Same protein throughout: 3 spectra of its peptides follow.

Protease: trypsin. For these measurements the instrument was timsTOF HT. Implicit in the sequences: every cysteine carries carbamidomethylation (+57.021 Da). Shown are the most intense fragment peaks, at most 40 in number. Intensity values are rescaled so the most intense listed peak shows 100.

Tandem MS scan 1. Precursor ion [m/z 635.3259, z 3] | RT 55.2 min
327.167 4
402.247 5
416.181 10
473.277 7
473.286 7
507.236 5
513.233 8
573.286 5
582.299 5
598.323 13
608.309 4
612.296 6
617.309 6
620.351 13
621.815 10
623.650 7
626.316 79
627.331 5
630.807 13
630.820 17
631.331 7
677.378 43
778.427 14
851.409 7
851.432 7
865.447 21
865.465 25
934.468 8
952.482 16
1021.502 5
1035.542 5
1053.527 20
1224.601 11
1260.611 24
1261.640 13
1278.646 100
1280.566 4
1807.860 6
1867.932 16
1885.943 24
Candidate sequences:
  GDKDPIPQTSSTGFANLR [0.99]
Ion assignments:
327.167 4 int. PQT
402.247 5 y(3)
416.181 10 b(4)
473.277 7 unassigned
473.286 7 y(4)
507.236 5 unassigned
513.233 8 b(5)
573.286 5 unassigned
582.299 5 y(11)-H2O²⁺
598.323 13 a(6)
608.309 4 b(6)-H2O
612.296 6 unassigned
617.309 6 unassigned
620.351 13 y(5)
621.815 10 unassigned
623.650 7 unassigned
626.316 79 b(6)
627.331 5 unassigned
630.807 13 unassigned
630.820 17 y(12)-H2O²⁺
631.331 7 unassigned
677.378 43 y(6)
778.427 14 y(7)
851.409 7 unassigned
851.432 7 b(8)
865.447 21 y(8)
865.465 25 unassigned
934.468 8 b(9)-H2O
952.482 16 b(9)
1021.502 5 b(10)-H2O
1035.542 5 y(10)-H2O
1053.527 20 y(10)
1224.601 11 unassigned
1260.611 24 unassigned
1261.640 13 y(12)-NH3
1278.646 100 y(12)
1280.566 4 unassigned
1807.860 6 unassigned
1867.932 16 unassigned
1885.943 24 unassigned

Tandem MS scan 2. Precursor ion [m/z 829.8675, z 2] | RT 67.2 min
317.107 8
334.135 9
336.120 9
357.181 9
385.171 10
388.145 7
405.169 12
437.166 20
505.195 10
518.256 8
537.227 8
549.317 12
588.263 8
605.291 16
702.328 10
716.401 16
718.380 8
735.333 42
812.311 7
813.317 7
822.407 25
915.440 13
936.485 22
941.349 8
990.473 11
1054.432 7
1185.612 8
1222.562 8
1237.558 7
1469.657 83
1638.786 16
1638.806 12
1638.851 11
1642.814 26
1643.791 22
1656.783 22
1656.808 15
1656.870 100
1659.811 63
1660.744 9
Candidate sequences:
  DGYTPDYEISLASNN [0.99]
Ion assignments:
317.107 8 y(3)-NH3
334.135 9 y(3)
336.120 9 b(3)
357.181 9 unassigned
385.171 10 unassigned
388.145 7 y(4)-NH3
405.169 12 y(4)
437.166 20 b(4)
505.195 10 int. PDYE
518.256 8 y(5)
537.227 8 unassigned
549.317 12 unassigned
588.263 8 y(6)-NH3
605.291 16 y(6)
702.328 10 unassigned
716.401 16 unassigned
718.380 8 y(7)
735.333 42 unassigned
812.311 7 b(7)
813.317 7 b(7) 13C
822.407 25 unassigned
915.440 13 unassigned
936.485 22 unassigned
941.349 8 b(8)
990.473 11 unassigned
1054.432 7 b(9)
1185.612 8 unassigned
1222.562 8 y(11)
1237.558 7 unassigned
1469.657 83 y(13)-NH3
1638.786 16 unassigned
1638.806 12 unassigned
1638.851 11 unassigned
1642.814 26 unassigned
1643.791 22 unassigned
1656.783 22 unassigned
1656.808 15 unassigned
1656.870 100 unassigned
1659.811 63 unassigned
1660.744 9 unassigned

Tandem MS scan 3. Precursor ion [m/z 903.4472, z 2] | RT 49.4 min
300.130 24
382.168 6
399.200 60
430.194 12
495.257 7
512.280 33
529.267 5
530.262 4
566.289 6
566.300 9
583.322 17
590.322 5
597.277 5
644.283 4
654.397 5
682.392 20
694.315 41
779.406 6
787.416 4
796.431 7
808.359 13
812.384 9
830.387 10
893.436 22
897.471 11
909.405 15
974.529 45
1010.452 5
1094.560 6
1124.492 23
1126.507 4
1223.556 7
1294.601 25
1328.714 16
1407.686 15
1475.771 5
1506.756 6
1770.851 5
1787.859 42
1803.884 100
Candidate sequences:
  NNAVIAVNTTNPDGSYR [0.99]
Ion assignments:
300.130 24 b(3)
382.168 6 b(4)-NH3
399.200 60 b(4)
430.194 12 unassigned
495.257 7 b(5)-NH3
512.280 33 b(5)
529.267 5 unassigned
530.262 4 unassigned
566.289 6 b(6)-NH3
566.300 9 unassigned
583.322 17 b(6)
590.322 5 unassigned
597.277 5 unassigned
644.283 4 unassigned
654.397 5 a(7)
682.392 20 b(7)
694.315 41 y(6)
779.406 6 b(8)-NH3
787.416 4 unassigned
796.431 7 b(8)
808.359 13 y(7)
812.384 9 unassigned
830.387 10 unassigned
893.436 22 unassigned
897.471 11 b(9)
909.405 15 y(8)
974.529 45 unassigned
1010.452 5 y(9)
1094.560 6 b(11)-H2O
1124.492 23 y(10)
1126.507 4 unassigned
1223.556 7 y(11)
1294.601 25 y(12)
1328.714 16 unassigned
1407.686 15 y(13)
1475.771 5 unassigned
1506.756 6 y(14)
1770.851 5 unassigned
1787.859 42 unassigned
1803.884 100 unassigned

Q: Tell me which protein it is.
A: Tail fiber protein (A0A6M4B7C7, Pseudomonas phage).

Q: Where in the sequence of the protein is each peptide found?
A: GDKDPIPQTSSTGFANLR (38-55), DGYTPDYEISLASNN (56-70), NNAVIAVNTTNPDGSYR (513-529).

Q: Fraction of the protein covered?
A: Of the 987 residues in the protein, the peptides cover 50, or 5%.